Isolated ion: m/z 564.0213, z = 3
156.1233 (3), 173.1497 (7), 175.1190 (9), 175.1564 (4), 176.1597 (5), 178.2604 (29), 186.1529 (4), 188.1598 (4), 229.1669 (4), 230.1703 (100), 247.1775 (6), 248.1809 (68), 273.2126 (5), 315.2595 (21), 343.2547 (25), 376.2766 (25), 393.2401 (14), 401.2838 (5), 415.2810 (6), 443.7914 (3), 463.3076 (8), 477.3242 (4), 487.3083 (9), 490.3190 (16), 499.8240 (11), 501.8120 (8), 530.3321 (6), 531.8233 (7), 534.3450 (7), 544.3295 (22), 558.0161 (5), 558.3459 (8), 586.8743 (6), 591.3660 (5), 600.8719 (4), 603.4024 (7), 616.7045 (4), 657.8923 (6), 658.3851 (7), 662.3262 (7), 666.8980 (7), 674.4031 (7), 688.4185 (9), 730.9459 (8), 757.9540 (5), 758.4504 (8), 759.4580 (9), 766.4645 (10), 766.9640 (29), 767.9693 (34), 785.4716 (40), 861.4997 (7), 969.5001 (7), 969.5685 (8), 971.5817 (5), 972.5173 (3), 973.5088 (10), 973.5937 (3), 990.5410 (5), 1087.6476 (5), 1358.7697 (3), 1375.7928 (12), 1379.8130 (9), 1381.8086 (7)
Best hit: [+229.1629]-LK[+229.1629]EGSNINK[+229.1629] [very high, 99%]
PTMs: a TMT 6/10/11-plex tag on the N-terminus, a TMT 6/10/11-plex tag on K2 and a TMT 6/10/11-plex tag on K9
Molecular formula: C66[13C]12H135N16[15N]3O21
Theoretical neutral mass: 1689.0394 Da
Error: +1.6 ppm
Intensity explained: 39%
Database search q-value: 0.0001
Measured neutral mass: 1689.042 Da
Ion assignments: intact tag (230.1703), a1 (315.2595), b1 (343.2547), y1 (376.2766), b3^2 (415.2810), b4^2 (443.7914), b5^2 (487.3083), y2 (490.3190), b6^2 (544.3295), precursor-18^3 (558.0161), precursor-17^3 (558.3459), b7^2 (600.8719), y3 (603.4024), b8^2 (657.8923), y8^2 (674.4031), y6 (861.4997), y7-17 (973.5088), y7 (990.5410), b6 (1087.6476)

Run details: The sample analysed here came from Cricetulus griseus. Sample conditions: tmt channels: CHO-K1-IgG cells, CHL-YN-IgG cells, lung tissue (triplicates); fraction: 24. Protein digestion was performed with trypsin. Note that the data were acquired on Orbitrap Fusion Lumos with HCD fragmentation.